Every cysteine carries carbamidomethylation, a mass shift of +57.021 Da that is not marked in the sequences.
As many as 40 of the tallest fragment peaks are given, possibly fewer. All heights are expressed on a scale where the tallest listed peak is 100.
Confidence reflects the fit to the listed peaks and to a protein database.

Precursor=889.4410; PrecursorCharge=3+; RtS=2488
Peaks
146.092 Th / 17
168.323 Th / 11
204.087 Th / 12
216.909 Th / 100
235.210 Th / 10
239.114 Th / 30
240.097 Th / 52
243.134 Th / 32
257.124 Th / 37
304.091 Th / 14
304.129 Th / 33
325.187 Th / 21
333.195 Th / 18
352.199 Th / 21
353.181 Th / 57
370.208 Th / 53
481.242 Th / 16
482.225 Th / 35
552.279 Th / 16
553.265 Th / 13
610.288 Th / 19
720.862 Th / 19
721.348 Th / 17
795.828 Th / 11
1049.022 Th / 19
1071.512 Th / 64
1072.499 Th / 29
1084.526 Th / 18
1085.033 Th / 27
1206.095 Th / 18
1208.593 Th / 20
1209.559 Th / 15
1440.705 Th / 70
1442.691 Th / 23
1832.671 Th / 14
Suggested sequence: QQLEAGASQEALPGSKPGPGAEETWK 0.90
Modified residues: none | Mass error: +1.0 ppm | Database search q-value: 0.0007 | Protein match: Periplakin (PPL, F1N2K8) | Position in protein: 981-1006 | Protein's organism: Bos taurus | Residues whose order the peaks leave open: G6-L12, P13-K16, P17-T24, W25-K26
What each peak is: b2-H2O = 239.11 | b2-NH3 = 240.10 | internal LE = 243.13 | b2 = 257.12 | y2 = 333.20 | b3-H2O = 352.20 | b3-NH3 = 353.18 | b3 = 370.21 | b4-H2O = 481.24 | b4-NH3 = 482.23 | b5-H2O = 552.28 | b5-NH3 = 553.27 | b6-NH3 = 610.29 | y14 2+ = 720.86 | y21 2+ = 1049.02 | y10 = 1071.51 | y22 2+ = 1084.53 | y22 2+ 13C = 1085.03 | b12-H2O = 1208.59 | b12-NH3 = 1209.56 | y14 = 1440.71

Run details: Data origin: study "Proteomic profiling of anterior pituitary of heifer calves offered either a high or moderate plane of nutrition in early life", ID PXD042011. The sample originates from Bos taurus. Conditions of this sample: material: anterior pituitary; time: 21 weeks of age. Proteolysis: trypsin. The instrument was Q Exactive HF, and the fragmentation method was HCD.